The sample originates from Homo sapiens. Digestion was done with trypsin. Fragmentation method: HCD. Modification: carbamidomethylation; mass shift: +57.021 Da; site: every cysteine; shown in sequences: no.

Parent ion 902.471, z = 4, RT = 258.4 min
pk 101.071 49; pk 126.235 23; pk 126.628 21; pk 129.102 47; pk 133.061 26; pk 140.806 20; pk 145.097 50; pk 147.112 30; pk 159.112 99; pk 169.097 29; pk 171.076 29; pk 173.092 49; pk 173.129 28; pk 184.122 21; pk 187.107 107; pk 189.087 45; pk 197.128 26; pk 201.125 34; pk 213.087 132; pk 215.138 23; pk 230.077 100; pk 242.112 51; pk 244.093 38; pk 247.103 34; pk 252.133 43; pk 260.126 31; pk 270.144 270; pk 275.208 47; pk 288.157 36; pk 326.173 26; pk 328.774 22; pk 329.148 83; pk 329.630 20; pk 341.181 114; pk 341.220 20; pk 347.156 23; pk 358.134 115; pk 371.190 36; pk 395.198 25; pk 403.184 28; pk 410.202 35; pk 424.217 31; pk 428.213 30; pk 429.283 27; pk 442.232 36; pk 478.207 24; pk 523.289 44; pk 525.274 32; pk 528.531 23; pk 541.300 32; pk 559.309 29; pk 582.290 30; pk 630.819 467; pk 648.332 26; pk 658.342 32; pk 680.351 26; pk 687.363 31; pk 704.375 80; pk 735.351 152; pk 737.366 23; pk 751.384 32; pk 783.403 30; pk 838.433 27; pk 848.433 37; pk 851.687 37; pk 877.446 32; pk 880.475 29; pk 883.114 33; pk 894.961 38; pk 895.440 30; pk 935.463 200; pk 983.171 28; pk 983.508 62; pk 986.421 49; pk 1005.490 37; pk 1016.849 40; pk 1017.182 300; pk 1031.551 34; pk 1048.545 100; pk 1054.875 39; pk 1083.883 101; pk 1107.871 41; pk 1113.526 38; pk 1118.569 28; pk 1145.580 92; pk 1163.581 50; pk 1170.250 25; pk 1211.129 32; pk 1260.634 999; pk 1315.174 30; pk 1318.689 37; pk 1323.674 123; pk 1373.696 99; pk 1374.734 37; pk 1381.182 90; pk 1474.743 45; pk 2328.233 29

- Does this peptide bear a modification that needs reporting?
  No.

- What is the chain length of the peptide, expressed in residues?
  The peptide is 34 residues long.

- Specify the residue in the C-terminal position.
  Lysine, K.

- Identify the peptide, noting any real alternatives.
  VSTASLTSVDPAGHIIDLVNDQLPDISISEEDKK
Assignment confidence: 0.99

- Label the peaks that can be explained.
  1260.634 → y11
630.819 → y11++
270.144 → b3-H2O
935.463 → y8
735.351 → y6
213.087 → int. DP
1323.674 → b14
358.134 → int. NDQ
341.181 → b4-H2O
187.107 → b2
1048.545 → y9
230.077 → int. ND
159.112 → a2
1373.696 → y12
1145.580 → y10-H2O
1381.182 → y25++
329.148 → int. VND
983.508 → y27+++ 13C
242.112 → int. STA-H2O
1163.581 → y10
145.097 → int. TA-CO
101.071 → Imm-Q
173.092 → int. TA
275.208 → y2
129.102 → y1-H2O
189.087 → int. ST
1016.849 → y28+++
244.093 → int. DQ
848.433 → y7
288.157 → b3
442.232 → int. DLVN
201.125 → int. SL
1211.129 → y21++
751.384 → y13++
541.300 → b6-H2O
687.363 → y12++
260.126 → int. STA
582.290 → y10++
428.213 → b5-H2O
147.112 → y1
1315.174 → y24-NH3++
559.309 → b6
171.076 → int. ST-H2O
169.097 → b2-H2O
880.475 → b18-H2O++
173.129 → int. SL-CO
403.184 → int. TSVD
983.171 → y27+++
648.332 → y5
197.128 → int. LT-H2O
326.173 → int. LPD
215.138 → int. LT
347.156 → int. STAS

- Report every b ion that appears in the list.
  b2, b3, b6 and b14.